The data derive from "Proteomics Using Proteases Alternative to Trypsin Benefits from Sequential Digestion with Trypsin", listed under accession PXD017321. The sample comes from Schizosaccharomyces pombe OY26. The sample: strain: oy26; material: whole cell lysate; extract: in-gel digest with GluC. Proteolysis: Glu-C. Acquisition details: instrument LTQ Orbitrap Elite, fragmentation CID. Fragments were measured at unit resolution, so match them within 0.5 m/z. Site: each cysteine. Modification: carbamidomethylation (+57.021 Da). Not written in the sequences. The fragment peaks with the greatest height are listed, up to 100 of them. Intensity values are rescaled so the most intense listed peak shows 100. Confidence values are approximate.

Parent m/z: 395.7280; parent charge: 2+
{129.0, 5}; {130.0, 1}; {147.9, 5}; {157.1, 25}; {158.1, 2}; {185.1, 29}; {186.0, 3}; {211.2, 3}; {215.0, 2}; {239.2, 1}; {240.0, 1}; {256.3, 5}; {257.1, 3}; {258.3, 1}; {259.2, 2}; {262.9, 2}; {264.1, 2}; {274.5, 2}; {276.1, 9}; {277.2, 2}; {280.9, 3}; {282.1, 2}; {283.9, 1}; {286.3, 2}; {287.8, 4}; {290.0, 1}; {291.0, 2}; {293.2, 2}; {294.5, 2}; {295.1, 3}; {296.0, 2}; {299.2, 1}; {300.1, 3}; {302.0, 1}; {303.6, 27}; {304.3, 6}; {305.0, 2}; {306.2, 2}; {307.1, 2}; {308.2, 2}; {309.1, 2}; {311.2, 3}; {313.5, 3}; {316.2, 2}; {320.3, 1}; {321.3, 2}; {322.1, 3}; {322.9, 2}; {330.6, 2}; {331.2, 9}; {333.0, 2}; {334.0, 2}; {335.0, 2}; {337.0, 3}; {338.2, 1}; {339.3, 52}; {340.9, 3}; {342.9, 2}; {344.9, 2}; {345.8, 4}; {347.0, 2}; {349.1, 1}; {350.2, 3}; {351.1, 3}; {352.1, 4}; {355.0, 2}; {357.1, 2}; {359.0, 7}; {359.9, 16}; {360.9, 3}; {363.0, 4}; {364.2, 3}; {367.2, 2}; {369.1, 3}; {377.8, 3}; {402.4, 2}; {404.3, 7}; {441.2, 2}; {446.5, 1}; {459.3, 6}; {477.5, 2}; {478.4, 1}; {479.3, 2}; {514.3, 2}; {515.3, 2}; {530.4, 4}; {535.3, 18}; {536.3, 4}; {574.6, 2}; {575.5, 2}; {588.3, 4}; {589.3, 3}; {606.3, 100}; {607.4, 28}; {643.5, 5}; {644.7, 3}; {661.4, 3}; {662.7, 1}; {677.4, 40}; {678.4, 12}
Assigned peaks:
* 147.9 = y1
* 157.1 = a2
* 185.1 = b2
* 256.3 = b3
* 276.1 = y2
* 303.6 = y5 2+
* 339.3 = y6 2+
* 404.3 = y3
* 515.3 = b5
* 535.3 = y4
* 536.3 = y4 isotope
* 588.3 = y5-H2O
* 606.3 = y5
* 607.4 = y5 isotope
* 643.5 = b6
* 677.4 = y6
* 678.4 = y6 isotope
Proposed sequence: IAAMKKE
Match probability: 0.99
Mods: none | Formula: C34H63N9O10S | Calculated mass: 789.4419 Da | Matched intensity: 63% | Bond coverage: 6 of 6 | From protein: Uncharacterized oxidoreductase C215.11c (SPBC215.11c, O94315) | Protein positions: 152-158 | Species: Schizosaccharomyces pombe | Precursor neutral mass: 789.441 Da